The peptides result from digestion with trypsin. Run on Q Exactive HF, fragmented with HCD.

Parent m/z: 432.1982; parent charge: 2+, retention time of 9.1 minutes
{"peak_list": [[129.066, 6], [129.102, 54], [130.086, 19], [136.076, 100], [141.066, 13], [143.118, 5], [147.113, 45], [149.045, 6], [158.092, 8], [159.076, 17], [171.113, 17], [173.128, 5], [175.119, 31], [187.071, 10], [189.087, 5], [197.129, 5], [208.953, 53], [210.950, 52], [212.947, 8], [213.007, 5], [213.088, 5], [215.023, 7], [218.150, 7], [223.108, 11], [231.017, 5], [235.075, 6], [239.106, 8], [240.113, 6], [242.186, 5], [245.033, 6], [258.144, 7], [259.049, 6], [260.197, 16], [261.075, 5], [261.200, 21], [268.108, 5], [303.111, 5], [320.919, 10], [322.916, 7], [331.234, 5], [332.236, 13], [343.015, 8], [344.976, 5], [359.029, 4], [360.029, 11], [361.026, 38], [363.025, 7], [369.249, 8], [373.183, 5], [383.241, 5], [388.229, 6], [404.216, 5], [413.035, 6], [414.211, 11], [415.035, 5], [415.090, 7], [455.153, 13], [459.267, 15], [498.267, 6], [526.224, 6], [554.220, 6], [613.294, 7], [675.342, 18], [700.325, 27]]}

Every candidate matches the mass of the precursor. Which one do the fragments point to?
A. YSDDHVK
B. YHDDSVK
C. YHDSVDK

Selected: A, YSDDHVK. Matches among the b and y ions: 5 for A, 2 for B and 2 for C.

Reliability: 99%
Explained peaks:
147.11  y_1+
383.24  y_3+
498.27  y_4+
613.29  y_5+
700.33  y_6+
129.10  y_1-H2O+
130.09  y_1-NH3+
223.11  a_2+
455.15  int. SDDH
136.08  immonium Y